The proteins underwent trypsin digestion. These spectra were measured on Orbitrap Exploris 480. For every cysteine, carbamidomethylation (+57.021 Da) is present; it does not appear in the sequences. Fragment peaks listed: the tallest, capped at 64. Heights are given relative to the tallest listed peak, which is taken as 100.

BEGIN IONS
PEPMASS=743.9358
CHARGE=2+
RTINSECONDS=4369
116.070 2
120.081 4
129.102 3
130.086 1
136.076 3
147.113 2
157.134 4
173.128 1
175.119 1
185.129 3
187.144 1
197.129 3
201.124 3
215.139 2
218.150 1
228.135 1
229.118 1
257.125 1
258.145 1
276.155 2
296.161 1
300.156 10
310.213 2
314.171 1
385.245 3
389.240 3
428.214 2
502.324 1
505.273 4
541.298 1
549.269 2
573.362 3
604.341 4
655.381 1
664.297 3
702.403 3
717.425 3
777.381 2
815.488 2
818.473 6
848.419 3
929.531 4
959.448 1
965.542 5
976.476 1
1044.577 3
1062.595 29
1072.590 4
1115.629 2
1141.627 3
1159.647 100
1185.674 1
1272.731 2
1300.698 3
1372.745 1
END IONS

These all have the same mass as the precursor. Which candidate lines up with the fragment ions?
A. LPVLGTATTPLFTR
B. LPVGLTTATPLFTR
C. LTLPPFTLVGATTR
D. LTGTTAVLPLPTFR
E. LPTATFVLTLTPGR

Which one? C, LTLPPFTLVGATTR.

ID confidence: 0.99
Explained peaks:
120.081	imm. F
175.119	y1
187.144	a2
197.129	b2-H2O
215.139	b2
228.135	internal VGA
310.213	b3-H2O
505.273	y5
604.341	y6
655.381	internal PPFTLV
717.425	y7
818.473	y8
965.542	y9
1044.577	y10-H2O
1062.595	y10
1141.627	y11-H2O
1159.647	y11
1272.731	y12